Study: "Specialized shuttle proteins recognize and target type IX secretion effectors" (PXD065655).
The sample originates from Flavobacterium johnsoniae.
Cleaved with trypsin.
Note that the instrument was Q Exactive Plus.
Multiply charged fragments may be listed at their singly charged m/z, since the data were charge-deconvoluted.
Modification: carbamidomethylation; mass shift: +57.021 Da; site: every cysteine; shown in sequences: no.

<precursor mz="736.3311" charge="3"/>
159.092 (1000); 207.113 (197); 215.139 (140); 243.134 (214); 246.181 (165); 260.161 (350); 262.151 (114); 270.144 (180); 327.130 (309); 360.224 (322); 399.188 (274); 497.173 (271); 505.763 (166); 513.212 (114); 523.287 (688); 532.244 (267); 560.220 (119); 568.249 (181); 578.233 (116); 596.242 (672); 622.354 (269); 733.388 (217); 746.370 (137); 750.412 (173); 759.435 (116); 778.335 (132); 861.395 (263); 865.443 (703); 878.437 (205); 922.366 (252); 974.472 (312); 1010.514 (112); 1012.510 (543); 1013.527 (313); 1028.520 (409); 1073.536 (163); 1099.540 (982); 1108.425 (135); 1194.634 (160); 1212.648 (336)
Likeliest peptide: TTM[Oxidation]M[Oxidation]VPDNWSFDQVYNVK
Probability: 99%
Molecular formula: C97H143N23O32S2
Monoisotopic mass: 2205.9711 Da
Error: +0.2 ppm
Share of listed intensity explained: 62%
Cleavages seen: 11 of 17
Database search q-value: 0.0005
Precursor neutral mass: 2205.971 Da
Residues whose order the peaks leave open: T1-M4, P6-N8, V17-K18
Assignments: 159.092: immonium W; 1099.540: y9; 865.443: y7; 523.287: y4; 596.242: b5; 1012.510: y8; 360.224: y3; 327.130: PDN internal; 497.173: b4; 622.354: y5; 532.244: b5-64; 922.366: b8; 733.388: y6-17; 568.249: a5; 750.412: y6; 246.181: y2; 578.233: b5-18; 513.212: PDNW internal; 262.151: y4^2